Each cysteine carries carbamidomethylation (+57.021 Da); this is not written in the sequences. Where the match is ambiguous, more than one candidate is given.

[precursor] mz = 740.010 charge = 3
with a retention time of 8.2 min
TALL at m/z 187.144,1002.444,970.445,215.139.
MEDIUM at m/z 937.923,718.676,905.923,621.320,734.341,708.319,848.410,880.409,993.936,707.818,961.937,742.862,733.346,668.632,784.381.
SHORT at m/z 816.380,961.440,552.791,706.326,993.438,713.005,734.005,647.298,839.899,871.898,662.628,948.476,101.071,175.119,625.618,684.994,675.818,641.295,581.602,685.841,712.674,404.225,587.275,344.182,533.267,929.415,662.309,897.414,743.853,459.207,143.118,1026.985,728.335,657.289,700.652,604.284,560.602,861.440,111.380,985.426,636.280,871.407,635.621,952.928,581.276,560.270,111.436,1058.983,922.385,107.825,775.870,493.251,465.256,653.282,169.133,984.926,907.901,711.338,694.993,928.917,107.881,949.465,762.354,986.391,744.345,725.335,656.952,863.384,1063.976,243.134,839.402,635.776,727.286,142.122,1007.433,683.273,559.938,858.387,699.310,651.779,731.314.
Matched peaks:
175.119 → y1 +R
404.225 → y3 +TQ
533.267 → y4 +E
662.309 → y5 +E
733.346 → y6 +A
861.440 → y7 +K
948.476 → y8 +S
552.791 → y9++ +R
621.320 → y10++ +H
685.841 → y11++ +E
742.862 → y12++ +N
816.380 → y13++ +M(ox)
880.409 → y14++ +Q
937.923 → y15++ +D
625.618 → y15+++
1002.444 → y16++ +E
668.632 → y16+++
1058.983 → y17++ +L
706.326 → y17+++
215.139 → b2 +TL
344.182 → b3 +E
459.207 → b4 +D
635.776 → b10++
907.901 → b15++
784.381 → y13-CH4SO++
848.410 → y14-CH4SO++
871.407 → y14-H2O++
871.898 → y14-NH3++
905.923 → y15-CH4SO++
928.917 → y15-H2O++
929.415 → y15-NH3++
970.445 → y16-CH4SO++
993.438 → y16-H2O++
993.936 → y16-NH3++
1026.985 → y17-CH4SO++
187.144 → a2
718.676 → precursor-CH4SO+++
734.005 → precursor-H2O+++
243.134 → int. LE
101.071 → immonium Q
734.341 → precursor-H2O+++ 13C
Sequences that fit:
1. TLEDQM(ox)NEHRSKAEETQR (99%)
Molecular formula: C87H144N30O36S
Monoisotopic mass: 2217.0080 Da
Matched intensity: 74%
Bond coverage: 16 of 17
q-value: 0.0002
Protein match: Myosin-7 (MYH7, P12883)
Protein positions: 1251-1268

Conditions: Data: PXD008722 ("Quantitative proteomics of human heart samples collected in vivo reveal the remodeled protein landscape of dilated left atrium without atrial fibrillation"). Species: Homo sapiens. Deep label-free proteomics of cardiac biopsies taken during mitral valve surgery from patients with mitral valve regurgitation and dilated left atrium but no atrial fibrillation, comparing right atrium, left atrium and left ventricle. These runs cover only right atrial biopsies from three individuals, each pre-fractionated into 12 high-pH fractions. Sample details: material: right atrium biopsy; clinical group: mitral valve regurgitation; fraction: 7. Digested with trypsin. Spectra were recorded on Q Exactive using HCD fragmentation.